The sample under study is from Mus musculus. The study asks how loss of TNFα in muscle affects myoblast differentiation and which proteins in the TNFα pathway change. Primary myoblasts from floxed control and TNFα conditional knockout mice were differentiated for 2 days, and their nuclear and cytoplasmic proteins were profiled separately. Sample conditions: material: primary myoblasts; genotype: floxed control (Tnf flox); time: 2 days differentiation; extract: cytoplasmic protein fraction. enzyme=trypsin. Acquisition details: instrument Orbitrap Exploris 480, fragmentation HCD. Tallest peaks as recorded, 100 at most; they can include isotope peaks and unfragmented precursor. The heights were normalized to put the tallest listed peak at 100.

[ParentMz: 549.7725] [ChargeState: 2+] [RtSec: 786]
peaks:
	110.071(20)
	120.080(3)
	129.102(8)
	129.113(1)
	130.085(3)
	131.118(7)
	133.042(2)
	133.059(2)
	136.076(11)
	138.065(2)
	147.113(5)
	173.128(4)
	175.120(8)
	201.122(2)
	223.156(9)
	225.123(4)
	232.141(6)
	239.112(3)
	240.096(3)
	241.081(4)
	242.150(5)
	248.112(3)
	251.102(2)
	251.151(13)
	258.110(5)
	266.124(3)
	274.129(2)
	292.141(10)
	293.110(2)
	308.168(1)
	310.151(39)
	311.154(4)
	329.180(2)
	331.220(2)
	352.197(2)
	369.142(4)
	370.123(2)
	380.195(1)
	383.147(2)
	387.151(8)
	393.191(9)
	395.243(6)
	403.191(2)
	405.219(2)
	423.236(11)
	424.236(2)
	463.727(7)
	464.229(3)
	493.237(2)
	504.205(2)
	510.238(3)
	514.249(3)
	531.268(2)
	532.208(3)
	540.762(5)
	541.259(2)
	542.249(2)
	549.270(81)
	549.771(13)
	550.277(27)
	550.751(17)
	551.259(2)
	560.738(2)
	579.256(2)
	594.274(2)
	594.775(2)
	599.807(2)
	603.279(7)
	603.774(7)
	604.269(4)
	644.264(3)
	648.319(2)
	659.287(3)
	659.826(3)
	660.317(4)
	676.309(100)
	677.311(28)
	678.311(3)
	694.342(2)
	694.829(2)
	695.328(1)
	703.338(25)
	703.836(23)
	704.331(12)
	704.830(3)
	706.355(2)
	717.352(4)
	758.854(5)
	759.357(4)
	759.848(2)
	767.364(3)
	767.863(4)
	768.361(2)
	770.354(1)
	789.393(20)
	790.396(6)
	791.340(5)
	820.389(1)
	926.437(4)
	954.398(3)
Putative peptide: ATHLPADSMR
Estimated probability: 99%
Elemental formula: C45H75N15O15S
Theoretical neutral mass: 1097.5288 Da
Mass error: +1.5 ppm
Cleavages seen: 7 of 9
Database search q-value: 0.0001
Taxon: Mus musculus
Neutral mass: 1097.530 Da
Residues whose order the peaks leave open: A6-D7, S8-M9
Fragment matches: 676.309 (y6), 310.151 (b3), 677.311 (y6 M+1), 789.393 (y7), 110.071 (immonium H), 251.151 (HL internal), 549.771 (precursor++), 423.236 (b4), 292.141 (b3-H2O), 393.191 (y3), 223.156 (HL-CO internal), 175.120 (y1), 463.727 (y8++), 790.396 (y7 M+1), 395.243 (a4), 540.762 (precursor-H2O++), 311.154 (b3 M+1), 678.311 (y6 M+2), 464.229 (y8++ M+1), 659.287 (y6-NH3), 514.249 (y9++), 239.112 (TH internal), 424.236 (b4 M+1), 405.219 (b4-H2O), 352.197 (THL internal), 541.259 (precursor-H2O++ M+1), 579.256 (y5), 706.355 (b7), 129.113 (immonium R)